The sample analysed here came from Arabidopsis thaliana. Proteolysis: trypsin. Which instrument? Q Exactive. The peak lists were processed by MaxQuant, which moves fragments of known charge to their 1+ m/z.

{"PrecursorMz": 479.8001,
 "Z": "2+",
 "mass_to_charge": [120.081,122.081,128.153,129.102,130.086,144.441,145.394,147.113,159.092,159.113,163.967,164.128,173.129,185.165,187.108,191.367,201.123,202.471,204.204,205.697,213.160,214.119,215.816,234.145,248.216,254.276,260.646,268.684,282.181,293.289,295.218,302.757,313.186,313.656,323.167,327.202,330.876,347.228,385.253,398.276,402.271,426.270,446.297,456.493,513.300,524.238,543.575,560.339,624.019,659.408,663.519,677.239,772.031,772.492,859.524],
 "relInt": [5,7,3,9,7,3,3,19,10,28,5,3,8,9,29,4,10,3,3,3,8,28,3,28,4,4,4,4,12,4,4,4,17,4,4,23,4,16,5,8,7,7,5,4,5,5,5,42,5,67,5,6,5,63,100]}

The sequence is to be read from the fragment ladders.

The precursor, m/z 479.8001 with charge state 2+, has neutral mass 957.586 Da.

The y series is read from the C-terminus and starts from water plus a proton (19.018):
y1 147.113: +128.095 = K
y2 234.145: +87.032 = S
y3 347.228: +113.083 = L/I
y4 446.297: +99.069 = V
y5 560.339: +114.042 = N
y6 659.408: +99.069 = V
y7 772.492: +113.084 = L/I
y8 859.524: +87.032 = S
Step from the final y ion to the whole peptide (MH+): 99.07 = V

The b series is read from the N-terminus and starts from a proton (1.007):
b2 187.108: +186.101 = a gap that fits S + V (order open)
b(n) 513.300: +326.192 = a gap, not read here

Match: VSIVNVISK, calculated mass 957.586 Da. Telling L from I takes more than these masses.

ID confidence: firm, 99%
Assignments:
129.102 y1-18
130.086 y1-17
147.113 y1
159.113 a2
173.129 internal SI-28
185.165 internal IV-28
187.108 b2
201.123 internal SI
213.160 internal IV
214.119 internal VN
234.145 y2
282.181 b3-18
313.186 internal VNV
327.202 internal IVN
347.228 y3
426.270 internal IVNV
446.297 y4
513.300 b5
560.339 y5
659.408 y6
772.492 y7
859.524 y8